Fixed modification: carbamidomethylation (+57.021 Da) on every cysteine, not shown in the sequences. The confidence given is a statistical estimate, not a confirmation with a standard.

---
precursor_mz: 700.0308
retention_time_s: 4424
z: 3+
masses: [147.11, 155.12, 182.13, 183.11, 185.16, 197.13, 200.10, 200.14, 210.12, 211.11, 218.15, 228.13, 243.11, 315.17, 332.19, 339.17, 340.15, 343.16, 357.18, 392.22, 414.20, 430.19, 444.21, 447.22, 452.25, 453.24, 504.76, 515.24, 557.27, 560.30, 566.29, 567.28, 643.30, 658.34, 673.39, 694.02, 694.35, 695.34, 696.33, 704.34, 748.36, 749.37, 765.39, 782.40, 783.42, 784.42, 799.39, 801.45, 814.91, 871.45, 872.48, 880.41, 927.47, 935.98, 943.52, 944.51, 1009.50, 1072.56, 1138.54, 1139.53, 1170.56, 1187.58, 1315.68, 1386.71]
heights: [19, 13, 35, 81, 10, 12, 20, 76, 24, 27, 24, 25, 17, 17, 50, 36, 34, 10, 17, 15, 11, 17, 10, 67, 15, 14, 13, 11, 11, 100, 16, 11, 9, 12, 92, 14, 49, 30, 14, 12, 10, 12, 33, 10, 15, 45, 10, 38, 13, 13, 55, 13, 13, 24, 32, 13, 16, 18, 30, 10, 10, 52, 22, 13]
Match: QVELNQAKDEAAQIIDNAK
Conf.: 99%
Close rivals: nothing close
Mods: none; Formula: C88H148N26O33; Monoisotopic mass: 2097.0702 Da; Precursor error: +0.2 ppm; Cleavages seen: 16 of 18; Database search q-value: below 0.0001; Protein match: ATP synthase subunit b (atpF, P95785)
Marked peaks:
147.11,y1
200.10,internal QA
200.14,a2
210.12,b2-H2O
211.11,b2-NH3
218.15,y2
228.13,b2
243.11,internal NQ
315.17,y3-NH3
332.19,y3
339.17,b3-H2O
340.15,b3-NH3
343.16,internal IDN
357.18,b3
392.22,y7-H2O^2
414.20,internal IDNA
430.19,y4-NH3
444.21,internal AKDE
447.22,y4
452.25,b4-H2O
453.24,b4-NH3
504.76,b9-H2O^2
560.30,y5
566.29,b5-H2O
567.28,b5-NH3
658.34,y12^2
673.39,y6
694.02,precursor-H2O^3
694.35,precursor-NH3^3
695.34,b6-NH3
704.34,b13-H2O^2
765.39,b7-H2O
784.42,y7-NH3
801.45,y7
814.91,y15^2
872.48,y8
927.47,y17-NH3^2
935.98,y17^2
943.52,y9
1072.56,y10
1138.54,b10-NH3
1170.56,y11-NH3
1187.58,y11
1315.68,y12
1386.71,y13

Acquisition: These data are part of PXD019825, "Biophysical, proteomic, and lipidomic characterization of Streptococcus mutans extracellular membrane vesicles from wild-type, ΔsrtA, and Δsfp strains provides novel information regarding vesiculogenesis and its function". The sample was obtained from Streptococcus mutans serotype C. Protein digestion was performed with trypsin. The instrument in this experiment was Q Exactive HF.